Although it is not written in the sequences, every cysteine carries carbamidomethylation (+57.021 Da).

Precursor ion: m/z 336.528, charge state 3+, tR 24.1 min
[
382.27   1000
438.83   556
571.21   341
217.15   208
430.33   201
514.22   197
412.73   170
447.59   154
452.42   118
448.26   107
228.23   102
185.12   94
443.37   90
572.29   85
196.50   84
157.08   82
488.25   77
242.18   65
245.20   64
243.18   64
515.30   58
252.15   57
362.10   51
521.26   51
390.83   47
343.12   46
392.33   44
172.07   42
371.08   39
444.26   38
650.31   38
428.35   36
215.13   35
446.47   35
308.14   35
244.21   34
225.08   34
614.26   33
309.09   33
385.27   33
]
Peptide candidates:
* MIIEEAK[Label:13C(6)15N(2)]R[Label:13C(6)15N(4)], 0.99
Mods: a heavy SILAC label on K7 and a heavy SILAC label on R8
Molecular formula: C30[13C]12H76N6[15N]6O13S
Theoretical neutral mass: 1006.5600 Da
Matched intensity: 44%
Cleavages seen: 6 of 7
Precursor neutral mass: 1006.562 Da
Residues whose order the peaks leave open: A6-K7
What each peak is: 185.12 (y(1)); 217.15 (a(2)); 245.20 (b(2)); 382.27 (y(6)^2); 392.33 (y(3)); 438.83 (y(7)^2); 521.26 (y(4)); 650.31 (y(5))

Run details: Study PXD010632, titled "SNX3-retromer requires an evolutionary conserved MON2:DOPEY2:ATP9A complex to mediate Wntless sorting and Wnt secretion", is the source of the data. Source organism: Homo sapiens. Conditions of this sample: strain: RPE-1; material: cell lysate; extract: GFP nanotrap immunoprecipitation; silac channels: GFP (light), GFP-SNX3 (medium), GFP-SNX12 (heavy). The protease here was trypsin. Instrument: LTQ Orbitrap Velos; fragmentation: CID. Fragment masses are of low resolution, good to about 0.5 m/z.